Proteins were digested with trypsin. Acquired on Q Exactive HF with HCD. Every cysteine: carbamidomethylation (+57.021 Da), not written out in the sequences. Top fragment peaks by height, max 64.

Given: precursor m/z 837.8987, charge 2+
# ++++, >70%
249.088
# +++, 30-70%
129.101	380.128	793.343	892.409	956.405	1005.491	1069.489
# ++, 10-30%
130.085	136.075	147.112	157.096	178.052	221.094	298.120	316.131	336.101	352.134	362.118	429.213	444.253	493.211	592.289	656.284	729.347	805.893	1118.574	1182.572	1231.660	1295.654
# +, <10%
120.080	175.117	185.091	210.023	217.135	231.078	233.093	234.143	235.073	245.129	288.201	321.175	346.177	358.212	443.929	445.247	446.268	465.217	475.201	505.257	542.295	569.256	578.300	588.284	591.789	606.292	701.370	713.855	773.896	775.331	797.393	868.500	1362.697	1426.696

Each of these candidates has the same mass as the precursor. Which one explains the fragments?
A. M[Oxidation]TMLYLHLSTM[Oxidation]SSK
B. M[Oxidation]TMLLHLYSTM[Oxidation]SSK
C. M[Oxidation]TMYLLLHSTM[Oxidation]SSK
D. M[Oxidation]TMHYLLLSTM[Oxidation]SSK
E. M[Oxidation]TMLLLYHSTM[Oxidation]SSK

Selected: E, M[Oxidation]TMLLLYHSTM[Oxidation]SSK.

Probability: 99%
Marked peaks: b2 at 249.088, b3 at 380.128, y9-CH4SO at 1005.491, y8 at 956.405, y9 at 1069.489, y1-H2O at 129.101, y7 at 793.343, y8-CH4SO at 892.409, y10-CH4SO at 1118.574, y10 at 1182.572, b4 at 493.211, y7-CH4SO at 729.347, y6 at 656.284, y6-CH4SO at 592.289, precursor-CH4SO++ at 805.893, a2 at 221.094, y1 at 147.112, b4-CH4SO at 429.213, y11-CH4SO at 1231.660, y11 at 1295.654, b3-CH4SO at 316.131, a3 at 352.134, imm. Y at 136.075, y1-NH3 at 130.085, b3-H2O at 362.118, y2 at 234.143, b2-H2O at 231.078, y3 at 321.175, y12-CH4SO at 1362.697, b2-CH4SO at 185.091, b5 at 606.292, int M[Oxidation]S at 235.073, b5-H2O at 588.284, int ML at 245.129, b5-CH4SO at 542.295, a4 at 465.217, y5 at 569.256, int TML at 346.177, y5-CH4SO at 505.257, a5 at 578.300, int MLL at 358.212, y7-H2O at 775.331, b6-H2O at 701.370, b4-H2O at 475.201, int TM at 233.093, y12 at 1426.696, y10++ at 591.789, int ML-CO at 217.135, y12++ at 713.855